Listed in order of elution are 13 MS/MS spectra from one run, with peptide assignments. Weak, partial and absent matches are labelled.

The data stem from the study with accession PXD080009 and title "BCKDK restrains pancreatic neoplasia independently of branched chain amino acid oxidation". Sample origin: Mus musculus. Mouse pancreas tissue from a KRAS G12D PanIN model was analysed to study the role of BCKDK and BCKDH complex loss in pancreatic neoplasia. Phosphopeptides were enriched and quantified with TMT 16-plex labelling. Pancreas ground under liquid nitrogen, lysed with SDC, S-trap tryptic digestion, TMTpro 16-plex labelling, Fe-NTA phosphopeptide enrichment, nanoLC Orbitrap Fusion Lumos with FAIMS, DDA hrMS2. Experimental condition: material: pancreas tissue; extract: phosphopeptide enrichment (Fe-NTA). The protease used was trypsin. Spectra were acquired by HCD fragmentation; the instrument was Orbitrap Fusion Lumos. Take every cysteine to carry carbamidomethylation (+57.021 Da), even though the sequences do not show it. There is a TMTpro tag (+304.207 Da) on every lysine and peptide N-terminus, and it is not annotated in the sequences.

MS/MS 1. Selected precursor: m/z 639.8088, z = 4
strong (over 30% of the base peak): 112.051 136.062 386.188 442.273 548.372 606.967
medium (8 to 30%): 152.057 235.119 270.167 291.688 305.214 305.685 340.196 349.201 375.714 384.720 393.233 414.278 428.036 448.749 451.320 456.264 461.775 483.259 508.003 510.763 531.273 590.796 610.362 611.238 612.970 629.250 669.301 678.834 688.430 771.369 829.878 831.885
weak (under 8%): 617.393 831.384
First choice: HPASAQS[+79.9663]TPSSTPHAS[+79.9663]PK - tentative, 60% or HPASAQST[+79.9663]PSSTPHAS[+79.9663]PK - doubtful, 10% or HPASAQSTPSST[+79.9663]PHAS[+79.9663]PK - doubtful, 10% or HPAS[+79.9663]AQSTPSSTPHAS[+79.9663]PK - doubtful, 5%
Positional isomers that this scan does not fully resolve.
Peak identities, taking the likeliest candidate: 442.27 = b1; 548.37 = y2; 305.69 = b3 2+; 340.20 = b4-H2O 2+; 349.20 = b4 2+; 414.28 = a1; 510.76 = y6 2+; 688.43 = y4-H3PO4; 375.71 = b5-H2O 2+; 451.32 = y1; 448.75 = b6 2+; 461.78 = y6-H3PO4 2+; 270.17 = b2 2+; 610.36 = b3; 384.72 = b5 2+; 483.26 = b7-H3PO4 2+; 305.21 = tag ion; 617.39 = y3-H3PO4

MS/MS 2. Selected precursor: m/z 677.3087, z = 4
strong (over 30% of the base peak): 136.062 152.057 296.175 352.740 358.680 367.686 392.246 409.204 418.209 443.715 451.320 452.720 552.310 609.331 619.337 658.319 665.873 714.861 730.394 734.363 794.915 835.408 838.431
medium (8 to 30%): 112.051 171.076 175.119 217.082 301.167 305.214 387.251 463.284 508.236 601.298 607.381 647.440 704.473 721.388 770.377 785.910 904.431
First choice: SASS[+79.9663]DTSEELNSQDS[+79.9663]PKR - tentative, 55% or SAS[+79.9663]SDTSEELNSQDS[+79.9663]PKR - tentative, 45%
Positional isomers that this scan does not fully resolve.
Peak identities, taking the likeliest candidate: 734.36 = b5-H3PO4; 609.33 = y8-H3PO4 2+; 665.87 = y9-H3PO4 2+; 658.32 = y8 2+; 730.39 = y10-H3PO4 2+; 714.86 = y9 2+; 352.74 = y3 2+; 794.92 = y11-H3PO4 2+; 835.41 = b6-H3PO4; 619.34 = b4-H3PO4; 392.25 = b1; 838.43 = y12-H3PO4 2+; 552.31 = y7-H3PO4 2+; 217.08 = internal-DT; 601.30 = y7 2+; 305.21 = tag ion; 770.38 = y10-H2O 2+; 387.25 = y4-H3PO4 2+; 704.47 = y3; 463.28 = b2; 175.12 = y1

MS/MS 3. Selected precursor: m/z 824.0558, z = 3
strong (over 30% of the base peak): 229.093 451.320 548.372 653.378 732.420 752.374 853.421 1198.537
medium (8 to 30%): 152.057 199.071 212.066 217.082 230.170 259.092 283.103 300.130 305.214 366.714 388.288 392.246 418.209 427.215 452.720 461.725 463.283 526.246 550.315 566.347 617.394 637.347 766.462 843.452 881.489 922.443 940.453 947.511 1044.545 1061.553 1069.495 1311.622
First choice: SASSDTSEELNSQDS[+79.9663]PK - confident, 99%
Intensity explained: 65% | Cleavages seen: 12 of 16
Peak identities: 548.37 = y2; 451.32 = y1; 752.37 = b5; 732.42 = y4-H3PO4; 1198.54 = b9; 853.42 = b6; 1069.50 = b8; 940.45 = b7; 550.32 = b3; 617.39 = y3-H3PO4; 922.44 = b7-H2O; 305.21 = tag ion; 463.28 = b2; 637.35 = b4; 366.71 = y4-H3PO4 2+; 217.08 = internal-DT; 947.51 = y6-H3PO4; 392.25 = b1; 1061.55 = y7-H3PO4; 1311.62 = b10; 259.09 = internal-EE; 199.07 = internal-DT-H2O

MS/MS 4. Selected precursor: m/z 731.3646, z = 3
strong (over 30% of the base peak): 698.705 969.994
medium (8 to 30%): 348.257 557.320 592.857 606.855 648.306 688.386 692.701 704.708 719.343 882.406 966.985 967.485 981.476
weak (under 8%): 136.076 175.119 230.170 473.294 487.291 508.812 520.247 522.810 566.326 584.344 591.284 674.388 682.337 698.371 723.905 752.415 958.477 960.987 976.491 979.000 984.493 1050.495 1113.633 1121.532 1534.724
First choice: VRPASSAAS[+79.9663]VYAGAGGSGSR - confident, 99%
Intensity explained: 62% | Cleavages seen: 9 of 19
Peak identities: 698.71 = precursor-H3PO4 3+; 557.32 = b9-H3PO4 2+; 719.34 = y9; 648.31 = y8; 606.86 = b10-H3PO4 2+; 882.41 = y10; 688.39 = b11-H3PO4 2+; 981.48 = y11; 520.25 = y6; 752.42 = b13-H3PO4 2+; 522.81 = b8 2+; 1050.50 = y12-H3PO4; 1534.72 = y18-H3PO4; 723.91 = b12-H3PO4 2+; 487.29 = b7 2+; 136.08 = imm Y; 175.12 = y1; 591.28 = y7; 1121.53 = y13-H3PO4; 1113.63 = b9-H3PO4

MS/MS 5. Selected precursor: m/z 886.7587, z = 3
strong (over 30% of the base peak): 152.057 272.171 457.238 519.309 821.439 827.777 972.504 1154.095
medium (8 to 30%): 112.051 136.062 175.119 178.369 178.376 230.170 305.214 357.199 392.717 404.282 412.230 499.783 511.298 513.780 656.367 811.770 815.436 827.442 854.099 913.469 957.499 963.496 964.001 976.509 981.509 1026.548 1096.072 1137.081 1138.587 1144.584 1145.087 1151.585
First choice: VDHGAEIITQS[+79.9663]PSRSSVAS[+79.9663]PR - tentative, 40% or VDHGAEIITQSPSRSS[+79.9663]VAS[+79.9663]PR - doubtful, 20% or VDHGAEIITQSPS[+79.9663]RSSVAS[+79.9663]PR - doubtful, 15% or VDHGAEIITQSPSRS[+79.9663]SVAS[+79.9663]PR - doubtful, 15%
Positional isomers that this scan does not fully resolve.
Peak identities, taking the likeliest candidate: 272.17 = y2; 457.24 = b6 2+; 519.31 = b2; 175.12 = y1; 513.78 = b7 2+; 404.28 = b1; 913.47 = b6; 1026.55 = b7; 305.21 = tag ion; 392.72 = b5 2+; 357.20 = b4 2+; 976.51 = b16-H3PO4 2+; 656.37 = b3; 854.10 = precursor-H3PO4 3+; 412.23 = y4-H3PO4; 511.30 = y5-H3PO4

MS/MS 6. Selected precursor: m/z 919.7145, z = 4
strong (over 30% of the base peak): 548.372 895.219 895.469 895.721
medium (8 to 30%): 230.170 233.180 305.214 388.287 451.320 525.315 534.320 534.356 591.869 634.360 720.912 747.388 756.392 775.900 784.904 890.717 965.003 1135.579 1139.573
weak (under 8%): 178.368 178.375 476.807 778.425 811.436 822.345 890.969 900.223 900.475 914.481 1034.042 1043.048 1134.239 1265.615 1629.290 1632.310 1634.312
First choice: QKSDAEEDGVT[+79.9663]GSQDEEDSKPK - tentative, 60% or QKS[+79.9663]DAEEDGVTGSQDEEDSKPK - doubtful, 25% or QKSDAEEDGVTGS[+79.9663]QDEEDSKPK - doubtful, 15%
Positional isomers that this scan does not fully resolve.
Peak identities, taking the likeliest candidate: 548.37 = y2; 895.72 = precursor-H3PO4 4+ M+2; 895.47 = precursor-H3PO4 4+ M+1; 895.22 = precursor-H3PO4 4+; 534.36 = y4 2+; 534.32 = b4 2+; 525.32 = b4-H2O 2+; 451.32 = y1; 305.21 = tag ion; 756.39 = b8 2+; 747.39 = b8-H2O 2+; 784.90 = b9 2+; 720.91 = y7 2+; 775.90 = b9-H2O 2+; 591.87 = y5 2+; 634.36 = b6 2+; 914.48 = y11 2+; 1034.04 = y14-H3PO4 2+; 476.81 = b3 2+; 778.43 = y8 2+

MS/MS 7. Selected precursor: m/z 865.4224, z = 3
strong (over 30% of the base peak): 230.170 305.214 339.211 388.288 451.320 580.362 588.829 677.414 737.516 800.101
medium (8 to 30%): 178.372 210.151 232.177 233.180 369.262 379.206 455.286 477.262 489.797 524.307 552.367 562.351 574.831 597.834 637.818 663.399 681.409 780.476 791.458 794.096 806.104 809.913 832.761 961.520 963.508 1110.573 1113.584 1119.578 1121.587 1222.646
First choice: GDKS[+79.9663]S[+79.9663]EPTEDVETK - fairly confident, 95%
Intensity explained: 34% | Cleavages seen: 7 of 13
Peak identities: 451.32 = y1; 305.21 = tag ion; 1222.65 = y8; 477.26 = b2; 552.37 = y2; 681.41 = y3; 780.48 = y4; 489.80 = b4-H3PO4 2+; 455.29 = b3 2+; 663.40 = y3-H2O; 637.82 = b6-H3PO4 2+; 832.76 = precursor-H3PO4 3+

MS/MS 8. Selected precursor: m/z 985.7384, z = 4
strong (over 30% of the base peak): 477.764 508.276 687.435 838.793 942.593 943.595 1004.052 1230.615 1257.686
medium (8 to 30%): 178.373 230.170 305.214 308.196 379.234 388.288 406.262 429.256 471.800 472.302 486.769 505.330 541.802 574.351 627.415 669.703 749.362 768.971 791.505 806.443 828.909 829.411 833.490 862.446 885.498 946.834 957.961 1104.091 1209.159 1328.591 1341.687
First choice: TVS[+79.9663]ISES[+79.9663]EEPPLAEPEDEPSKEPSKR - tentative, 55% or TVS[+79.9663]IS[+79.9663]ESEEPPLAEPEDEPSKEPSKR - doubtful, 30%
Positional isomers that this scan does not fully resolve.
Peak identities, taking the likeliest candidate: 1004.05 = y12 2+; 838.79 = y17 3+; 508.28 = internal-PPLAE; 687.44 = b4-H3PO4; 1257.69 = y17 2+; 1209.16 = y16 2+; 833.49 = y9 2+; 768.97 = y8 2+; 305.21 = tag ion; 505.33 = b2; 791.51 = y4; 806.44 = y16 3+; 1328.59 = b9-H3PO4; 1104.09 = y14 2+; 379.23 = internal-PPLA; 308.20 = internal-PPL; 669.70 = y12 3+; 574.35 = b3-H3PO4; 406.26 = b1

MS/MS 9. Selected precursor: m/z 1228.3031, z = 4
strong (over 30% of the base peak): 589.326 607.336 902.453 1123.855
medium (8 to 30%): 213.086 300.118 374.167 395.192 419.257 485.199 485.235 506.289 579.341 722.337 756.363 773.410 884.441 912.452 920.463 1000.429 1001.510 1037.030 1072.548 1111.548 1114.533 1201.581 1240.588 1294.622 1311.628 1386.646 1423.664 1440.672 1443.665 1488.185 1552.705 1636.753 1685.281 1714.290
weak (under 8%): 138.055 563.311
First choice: NSTPS[+79.9663]EPDSGQGPPAEEEEGEEEAAKEEAEAQGVRDHESL - fairly confident, 85% or NSTPSEPDS[+79.9663]GQGPPAEEEEGEEEAAKEEAEAQGVRDHESL - doubtful, 10%
Positional isomers that this scan does not fully resolve.
Intensity explained: 89% | Cleavages seen: 21 of 39
Peak identities, taking the likeliest candidate: 607.34 = b3; 902.45 = b6-H3PO4; 589.33 = b3-H2O; 1123.86 = y28 3+; 419.26 = b1; 506.29 = b2; 1636.75 = y27 2+; 1000.43 = b6; 1111.55 = y10; 912.45 = y8; 1443.67 = b12-H3PO4; 1294.62 = y21 2+; 1311.63 = y12; 485.20 = internal-PDSGQ; 1386.65 = b11-H3PO4; 1037.03 = y16 2+; 1240.59 = y11; 579.34 = a3; 1072.55 = y17 2+; 1685.28 = y28 2+; 1114.53 = b8-H3PO4; 1552.71 = y25 2+; 1201.58 = y19 2+; 773.41 = b5-H3PO4; 756.36 = y6; 1488.19 = y24 2+; 213.09 = internal-PD; 395.19 = internal-PPAE; 1440.67 = y13; 485.24 = y4; 300.12 = internal-PDS; 1001.51 = y15 2+; 1423.66 = y23 2+

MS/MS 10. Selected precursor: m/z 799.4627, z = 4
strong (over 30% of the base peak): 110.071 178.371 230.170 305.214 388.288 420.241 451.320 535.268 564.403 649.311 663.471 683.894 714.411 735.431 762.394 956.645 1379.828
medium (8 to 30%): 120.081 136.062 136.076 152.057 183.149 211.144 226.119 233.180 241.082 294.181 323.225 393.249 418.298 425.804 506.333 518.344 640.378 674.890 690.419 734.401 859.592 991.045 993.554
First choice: DDNLPLTEAVRPKT[+79.9663]PPVVIK - leaning, 70% or DDNLPLT[+79.9663]EAVRPKTPPVVIK - doubtful, 20%
Positional isomers that this scan does not fully resolve.
Peak identities, taking the likeliest candidate: 451.32 = y1; 649.31 = b3; 762.39 = b4; 956.65 = y6; 305.21 = tag ion; 564.40 = y2; 663.47 = y3; 535.27 = b2; 420.24 = b1; 734.40 = a4; 393.25 = internal-PPVV; 859.59 = y5; 294.18 = internal-PPV; 506.33 = internal-PPVVI

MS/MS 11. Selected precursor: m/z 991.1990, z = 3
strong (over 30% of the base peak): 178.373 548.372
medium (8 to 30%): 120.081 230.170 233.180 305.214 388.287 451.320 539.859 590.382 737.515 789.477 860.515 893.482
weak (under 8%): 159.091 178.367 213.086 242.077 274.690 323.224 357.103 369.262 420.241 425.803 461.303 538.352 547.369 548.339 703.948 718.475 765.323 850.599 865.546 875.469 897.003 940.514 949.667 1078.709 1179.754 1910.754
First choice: KIVETINSDS[+79.9663]DSEFGIPK - tentative, 55% or KIVETINS[+79.9663]DSDSEFGIPK - doubtful, 35% or KIVETINSDSDS[+79.9663]EFGIPK - doubtful, 5%
Positional isomers that this scan does not fully resolve.
Peak identities, taking the likeliest candidate: 548.37 = y2; 305.21 = tag ion; 451.32 = y1; 590.38 = b5 2+; 120.08 = imm F; 539.86 = b4 2+; 737.52 = b1; 1078.71 = b4; 703.95 = b7 2+; 865.55 = y5; 949.67 = b3; 897.00 = b11-H3PO4 2+; 369.26 = b1 2+; 1179.75 = b5; 718.48 = y4; 850.60 = b2; 274.69 = y2 2+; 425.80 = b2 2+; 940.51 = b12-H3PO4 2+

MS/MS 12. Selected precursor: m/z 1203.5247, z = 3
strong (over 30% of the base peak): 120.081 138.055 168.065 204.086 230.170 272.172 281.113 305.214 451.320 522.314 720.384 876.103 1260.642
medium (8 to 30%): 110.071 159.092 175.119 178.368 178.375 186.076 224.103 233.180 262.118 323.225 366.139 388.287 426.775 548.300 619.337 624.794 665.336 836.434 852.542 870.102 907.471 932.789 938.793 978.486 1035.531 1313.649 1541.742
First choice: GGEATWS[+79.9663]GSEFEISFPDS[+79.9663]PGAQAQADHLPR - leaning, 70% or GGEATWSGS[+79.9663]EFEISFPDS[+79.9663]PGAQAQADHLPR - doubtful, 15%
Positional isomers that this scan does not fully resolve.
Peak identities, taking the likeliest candidate: 120.08 = imm F; 522.31 = y4; 720.38 = b5; 305.21 = tag ion; 272.17 = y2; 1260.64 = y12; 1541.74 = y15-H3PO4; 907.47 = y8; 159.09 = imm W; 619.34 = b4; 175.12 = y1; 1035.53 = y9; 665.34 = y13-H3PO4 2+; 836.43 = y7; 548.30 = b3; 110.07 = imm H

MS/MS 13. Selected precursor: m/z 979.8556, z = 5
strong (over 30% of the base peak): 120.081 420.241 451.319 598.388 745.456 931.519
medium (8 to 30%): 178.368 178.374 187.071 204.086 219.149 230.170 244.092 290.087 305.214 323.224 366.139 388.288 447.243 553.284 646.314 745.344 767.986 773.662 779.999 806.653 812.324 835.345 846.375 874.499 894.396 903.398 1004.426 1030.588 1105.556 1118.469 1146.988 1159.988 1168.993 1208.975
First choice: DYGPRPDADS[+79.9663]ESDNSDNNTIFVQGLGEGVSTDQVGEFFK - leaning, 70% or DYGPRPDADSES[+79.9663]DNSDNNTIFVQGLGEGVSTDQVGEFFK - doubtful, 20%
Positional isomers that this scan does not fully resolve.
Peak identities, taking the likeliest candidate: 451.32 = y1; 598.39 = y2; 931.52 = y5; 120.08 = imm F; 745.46 = y3; 420.24 = b1; 646.31 = b9 2+; 1004.43 = b16-H3PO4 2+; 244.09 = internal-DQ; 846.38 = b13-H3PO4 2+; 1118.47 = b18-H3PO4 2+; 187.07 = internal-DA; 874.50 = y4; 1208.98 = b19-H2O 2+; 305.21 = tag ion; 1105.56 = b7; 903.40 = b14-H3PO4 2+; 1030.59 = y6; 1168.99 = b19-H3PO4 2+; 745.34 = b11-H3PO4 2+; 447.24 = b5 2+; 553.28 = b7 2+